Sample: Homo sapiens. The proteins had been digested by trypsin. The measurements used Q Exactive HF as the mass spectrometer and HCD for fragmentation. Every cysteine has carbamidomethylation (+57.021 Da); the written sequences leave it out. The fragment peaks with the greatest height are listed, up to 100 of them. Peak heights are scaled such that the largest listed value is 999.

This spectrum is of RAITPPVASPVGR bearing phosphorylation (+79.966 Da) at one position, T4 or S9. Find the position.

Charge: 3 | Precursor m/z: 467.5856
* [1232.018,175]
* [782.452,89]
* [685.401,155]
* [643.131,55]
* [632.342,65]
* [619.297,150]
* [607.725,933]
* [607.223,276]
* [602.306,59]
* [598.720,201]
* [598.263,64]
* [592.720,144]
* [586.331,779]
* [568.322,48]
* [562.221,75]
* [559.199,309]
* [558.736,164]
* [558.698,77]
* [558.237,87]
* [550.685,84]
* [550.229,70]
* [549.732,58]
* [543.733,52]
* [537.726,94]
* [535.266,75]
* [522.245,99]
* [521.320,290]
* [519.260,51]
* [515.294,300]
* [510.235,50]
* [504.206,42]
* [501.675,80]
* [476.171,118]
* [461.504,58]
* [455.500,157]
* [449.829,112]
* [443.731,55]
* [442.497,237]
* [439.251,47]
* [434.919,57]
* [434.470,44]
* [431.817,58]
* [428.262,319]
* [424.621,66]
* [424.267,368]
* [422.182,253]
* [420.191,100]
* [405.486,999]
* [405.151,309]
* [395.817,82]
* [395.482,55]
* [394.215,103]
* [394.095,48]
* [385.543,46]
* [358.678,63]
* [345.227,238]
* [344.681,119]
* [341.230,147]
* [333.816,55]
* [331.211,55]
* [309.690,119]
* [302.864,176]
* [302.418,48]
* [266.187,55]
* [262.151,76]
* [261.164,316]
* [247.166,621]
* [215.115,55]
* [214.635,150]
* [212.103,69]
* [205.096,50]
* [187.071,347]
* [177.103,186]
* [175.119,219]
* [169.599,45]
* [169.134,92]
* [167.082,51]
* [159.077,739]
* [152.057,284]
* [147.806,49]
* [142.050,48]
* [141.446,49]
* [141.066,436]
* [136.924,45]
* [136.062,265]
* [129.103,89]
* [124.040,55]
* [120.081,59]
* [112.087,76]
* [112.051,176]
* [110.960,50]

Compatible with y5 at 515.294, y6 at 586.331 and y7 at 685.401: T4. Not compatible: S9. It sits on T4: RAIT[+79.9663]PPVASPVGR.

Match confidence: confident, 99%
Annotated peaks: y1 +R 175.12 | y3 +VG 331.21 | y4 +P 428.26 | y4^2 214.64 | y5 +S 515.29 | y6 +A 586.33 | y7 +V 685.40 | y8 +P 782.45 | b3 +RAI 341.23 | b4 +T[+79.9663] 522.25 | b5 +P 619.30 | b6^2 +P 358.68 | b8^2 +VA 443.73 | y2-NH3 215.12 | y6-H2O 568.32 | b4-H3PO4 424.27 | b5-H3PO4 521.32 | b5-H3PO4^2 261.16 | b6-H3PO4^2 309.69 | imm R-NH3 112.09